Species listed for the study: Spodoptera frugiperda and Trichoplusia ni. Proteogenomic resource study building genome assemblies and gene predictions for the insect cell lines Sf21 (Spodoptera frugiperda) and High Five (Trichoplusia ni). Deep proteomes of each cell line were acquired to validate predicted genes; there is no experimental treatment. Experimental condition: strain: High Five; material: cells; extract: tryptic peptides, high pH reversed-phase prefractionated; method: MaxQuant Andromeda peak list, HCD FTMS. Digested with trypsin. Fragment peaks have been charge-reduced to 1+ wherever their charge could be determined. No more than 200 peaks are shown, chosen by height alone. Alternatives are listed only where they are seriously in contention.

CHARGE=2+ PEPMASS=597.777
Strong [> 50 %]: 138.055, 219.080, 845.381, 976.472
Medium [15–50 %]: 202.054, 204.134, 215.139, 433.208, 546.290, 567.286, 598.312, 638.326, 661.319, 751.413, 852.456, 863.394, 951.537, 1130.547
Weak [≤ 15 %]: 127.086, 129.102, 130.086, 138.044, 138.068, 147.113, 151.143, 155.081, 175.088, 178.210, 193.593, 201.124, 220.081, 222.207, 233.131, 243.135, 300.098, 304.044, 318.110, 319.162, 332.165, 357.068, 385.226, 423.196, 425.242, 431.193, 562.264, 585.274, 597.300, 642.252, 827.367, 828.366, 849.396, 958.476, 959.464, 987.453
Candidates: {"AM(ox)LW(ox)DLNDGK": 0.90}
Modifications: oxidation on M2 and oxidation on W4 | Bond coverage: 9 of 9 | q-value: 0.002 | Protein: Small ribosomal subunit protein RACK1 (LOC118272196, A0A2H1WAA4) | Organism: Spodoptera frugiperda
Fragment annotation: y1+ +K 147.11, y2+ +G 204.13, y3+ +D 319.16, y4+ +N 433.21, y5+ +L 546.29, y6+ +D 661.32, y7+ +W(ox) 863.39, y8+ +L 976.47, y9++ +M(ox) 562.26, b2+ +AM(ox) 219.08, b3+ +L 332.17, y1-H2O+ 129.10, y1-NH3+ 130.09, y7-H2O+ 845.38, y7-H2O++ 423.20, y8-H2O+ 958.48, y8-NH3+ 959.46, b2-CH4SO+ 155.08, internal W(ox)D 318.11, internal LW(ox)D 431.19